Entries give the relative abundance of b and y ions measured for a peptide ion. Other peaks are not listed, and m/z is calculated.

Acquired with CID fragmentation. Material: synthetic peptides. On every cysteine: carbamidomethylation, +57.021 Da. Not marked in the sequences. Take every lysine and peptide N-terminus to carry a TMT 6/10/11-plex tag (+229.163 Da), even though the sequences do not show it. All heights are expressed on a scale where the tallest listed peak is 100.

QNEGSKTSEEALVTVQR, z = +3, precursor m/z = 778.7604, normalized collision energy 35
303.178	3	y2
358.229	11	b1
402.246	3	y3
472.272	8	b2
503.294	17	y4
551.816	18	b6^2
601.314	23	b3
602.362	32	y5
645.856	9	b8^2
658.336	3	b4
710.378	59	b9^2
715.446	11	y6
745.368	5	b5
786.483	20	y7
795.457	5	y12^2
810.417	56	b11^2
838.973	6	y13^2
866.960	100	b12^2
915.526	24	y8
916.494	76	b13^2
932.005	21	y15^2
967.018	12	b14^2
989.026	41	y16^2
1016.552	8	b15^2
1044.568	24	y9
1080.581	41	b16^2
1102.626	3	b6
1131.600	11	y10
1232.648	6	y11

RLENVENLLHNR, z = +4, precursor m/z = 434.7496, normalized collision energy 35
175.119	3	y1
213.614	17	y3^2
270.156	10	y4^2
289.162	12	y2
314.703	3	b3^2
326.698	4	y5^2
371.724	3	b4^2
383.720	6	y6^2
413.214	1	y10^3
421.258	12	b5^2
426.221	80	y3
483.279	7	b10^3
485.780	26	b6^2
497.775	2	y8^2
521.293	5	b11^3
539.305	24	y4
542.801	97	b7^2
554.797	2	y9^2
599.343	100	b8^2
652.389	1	y5
655.885	14	b9^2

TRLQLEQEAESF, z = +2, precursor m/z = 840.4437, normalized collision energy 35
253.118	2	y2
331.218	1	b1
485.798	11	b6^2
487.319	3	b2
549.827	12	b7^2
600.403	12	b3
614.348	57	b8^2
649.867	51	b9^2
675.338	7	y11^2
710.299	3	y6
714.388	100	b10^2
728.462	8	b4
757.904	58	b11^2
970.588	16	b6
1098.647	8	b7
1193.568	2	y10
1227.689	10	b8
1298.727	8	b9
1349.670	2	y11
1427.769	7	b10

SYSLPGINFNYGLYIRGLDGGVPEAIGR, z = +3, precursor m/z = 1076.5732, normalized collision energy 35
317.202	2	b1
416.262	6	y4
480.266	7	b2
567.298	18	b3
642.357	6	y6
680.382	24	b4
741.425	1	y7
777.434	3	b5
798.447	1	y8
834.456	3	b6
843.470	1	y16^2
855.468	100	y9
871.981	2	y17^2
947.540	8	b7
953.513	6	y18^2
970.495	4	y10
1010.534	4	y19^2
1044.559	22	b16^2
1061.583	5	b8
1083.579	1	y11
1129.612	3	b18^2
1140.601	12	y12
1141.090	7	y21^2
1187.126	91	b19^2
1197.632	2	y22^2
1208.651	2	b9
1215.636	2	b20^2
1226.143	4	y23^2
1244.147	5	b21^2
1274.669	51	y24^2
1293.681	18	b22^2
1322.694	4	b10
1331.211	11	y25^2
1342.208	1	b23^2
1374.727	19	y26^2
1406.729	18	b24^2
1409.786	1	y14
1442.248	3	b25^2
1456.259	8	y27^2
1485.758	2	b11
1498.790	2	b26^2
1527.300	10	b27^2
1542.779	1	b12
1655.863	2	b13
1818.926	1	b14

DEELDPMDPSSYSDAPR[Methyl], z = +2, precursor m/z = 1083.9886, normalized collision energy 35
345.197	2	b1
357.224	7	y3
474.240	3	b2
603.282	7	b3
716.366	6	b4
831.393	100	b5
993.464	94	y9
1059.487	3	b7
1108.491	2	y10
1174.514	69	b8
1336.584	68	y12
1451.611	4	y13
1564.695	2	y14
1810.753	9	b14
1881.790	1	b15